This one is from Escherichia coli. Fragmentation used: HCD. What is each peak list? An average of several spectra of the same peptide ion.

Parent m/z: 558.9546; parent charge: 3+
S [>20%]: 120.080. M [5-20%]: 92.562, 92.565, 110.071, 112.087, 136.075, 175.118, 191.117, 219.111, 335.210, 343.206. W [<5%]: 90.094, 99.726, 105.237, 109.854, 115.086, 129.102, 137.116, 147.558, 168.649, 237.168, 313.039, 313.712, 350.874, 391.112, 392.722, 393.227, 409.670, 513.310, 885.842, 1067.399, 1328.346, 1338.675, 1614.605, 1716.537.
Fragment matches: 175.118 [y1] | 343.206 [y3] | 335.210 [y6++] | 392.722 [y7++] | 219.111 [b2] | 191.117 [a2] | 112.087 [imm. R-NH3] | 120.080 [imm. F]
Match: FAACNLDRN(deam)GLRPAR [90%]
Modifications: deamidation on N9
Theoretical neutral mass: 1673.8420 Da
Bonds covered: 5 of 14
Protein's organism: Escherichia coli